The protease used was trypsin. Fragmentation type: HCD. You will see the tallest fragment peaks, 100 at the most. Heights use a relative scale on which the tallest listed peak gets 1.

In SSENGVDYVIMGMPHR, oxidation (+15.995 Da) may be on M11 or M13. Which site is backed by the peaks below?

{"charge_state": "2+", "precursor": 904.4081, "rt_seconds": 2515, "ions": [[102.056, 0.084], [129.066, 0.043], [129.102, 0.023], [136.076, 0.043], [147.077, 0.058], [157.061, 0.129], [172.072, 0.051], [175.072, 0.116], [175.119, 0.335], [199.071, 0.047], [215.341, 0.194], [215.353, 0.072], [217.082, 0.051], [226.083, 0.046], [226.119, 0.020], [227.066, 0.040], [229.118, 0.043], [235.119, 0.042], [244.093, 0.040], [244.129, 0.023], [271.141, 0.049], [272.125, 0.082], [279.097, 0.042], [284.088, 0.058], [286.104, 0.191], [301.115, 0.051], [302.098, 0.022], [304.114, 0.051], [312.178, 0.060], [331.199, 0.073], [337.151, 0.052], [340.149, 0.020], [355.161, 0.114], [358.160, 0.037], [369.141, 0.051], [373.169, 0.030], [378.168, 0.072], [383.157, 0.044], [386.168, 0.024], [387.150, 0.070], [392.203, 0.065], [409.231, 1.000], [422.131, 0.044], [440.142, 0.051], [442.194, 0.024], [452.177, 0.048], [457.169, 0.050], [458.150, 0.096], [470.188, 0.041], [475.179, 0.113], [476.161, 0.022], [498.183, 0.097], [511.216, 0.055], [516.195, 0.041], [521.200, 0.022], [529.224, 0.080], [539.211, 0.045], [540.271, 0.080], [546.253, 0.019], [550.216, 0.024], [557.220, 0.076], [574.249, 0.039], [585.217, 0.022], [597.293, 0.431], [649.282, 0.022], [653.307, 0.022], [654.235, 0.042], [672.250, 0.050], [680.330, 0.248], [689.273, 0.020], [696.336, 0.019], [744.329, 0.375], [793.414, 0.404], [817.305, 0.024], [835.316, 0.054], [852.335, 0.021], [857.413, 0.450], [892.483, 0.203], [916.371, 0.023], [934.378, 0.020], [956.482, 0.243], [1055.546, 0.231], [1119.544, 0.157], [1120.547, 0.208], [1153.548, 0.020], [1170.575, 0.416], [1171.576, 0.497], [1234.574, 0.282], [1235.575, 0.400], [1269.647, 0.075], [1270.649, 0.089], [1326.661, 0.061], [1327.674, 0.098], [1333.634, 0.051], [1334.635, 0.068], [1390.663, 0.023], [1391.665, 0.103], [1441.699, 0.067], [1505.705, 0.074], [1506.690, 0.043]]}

M11 accounts for y4+ at 540.271 and y5+ at 597.293, which M13 cannot do. So it is M11: SSENGVDYVIM(ox)GMPHR.

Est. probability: 99%
Fragment assignments:
E immonium	102.056
Y immonium	136.076
a2+	147.077
b2-H2O+	157.061
NG internal	172.072
b2+	175.072
y1+	175.119
SE-H2O internal	199.071
SE internal	217.082
EN-H2O internal	226.083
PH internal	235.119
EN internal	244.093
NGV internal	271.141
GVD internal	272.125
DY internal	279.097
b3-H2O+	286.104
ENG internal	301.115
b3+	304.114
y2+	312.178
VDY internal	378.168
NGVD internal	386.168
y3-NH3+	392.203
y3+	409.231
b5-H2O+	457.169
b5-NH3+	458.150
b5+	475.179
y4+	540.271
a6+	546.253
b6-NH3+	557.220
b6+	574.249
y5+	597.293
b7-NH3+	672.250
y6-CH4SO+	680.330
b7+	689.273
y6+	744.329
y7-CH4SO+	793.414
b8-NH3+	835.316
b8+	852.335
y7+	857.413
y8-CH4SO+	892.483
b9-NH3+	934.378
y8+	956.482
y9-CH4SO+	1055.546
y9+	1119.544
y9+ M+1	1120.547
y10-CH4SO+	1170.575
y10-CH4SO+ M+1	1171.576
y10+	1234.574
y10+ M+1	1235.575
y11-CH4SO+	1269.647
y11-CH4SO+ M+1	1270.649
y12-CH4SO+	1326.661
y12-CH4SO+ M+1	1327.674
y11+	1333.634
y11+ M+1	1334.635
y12+	1390.663